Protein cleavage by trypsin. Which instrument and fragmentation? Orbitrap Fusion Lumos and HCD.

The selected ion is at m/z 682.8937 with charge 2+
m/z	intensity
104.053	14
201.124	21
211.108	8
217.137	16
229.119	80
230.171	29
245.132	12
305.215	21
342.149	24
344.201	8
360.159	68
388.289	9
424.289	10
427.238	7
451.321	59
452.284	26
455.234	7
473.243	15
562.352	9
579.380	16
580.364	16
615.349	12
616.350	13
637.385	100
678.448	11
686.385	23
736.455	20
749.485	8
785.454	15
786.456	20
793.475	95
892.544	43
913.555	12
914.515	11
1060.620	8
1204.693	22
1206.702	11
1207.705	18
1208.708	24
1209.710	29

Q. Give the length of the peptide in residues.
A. 10 amino acid residues.

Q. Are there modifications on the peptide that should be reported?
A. Yes, it bears a TMTpro tag on K10.

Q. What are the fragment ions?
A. y1 +K(+304.21) at 451.321, y2 +E at 580.364, y3 +G at 637.385, y4 +V at 736.455, y5 +G at 793.475, y6 +V at 892.544, b2 +EV at 229.119, b3 +M at 360.159, b4 +I at 473.243, y2-H2O at 562.352, b2-H2O at 211.108, b3-H2O at 342.149, b4-H2O at 455.234, a2 at 201.124, MI-CO internal at 217.137, MI internal at 245.132, VMI internal at 344.201, immonium M at 104.053, whole tag at 305.215

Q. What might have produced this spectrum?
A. EVMIVGVGEK(+304.21)
Certainty: very strong, 99%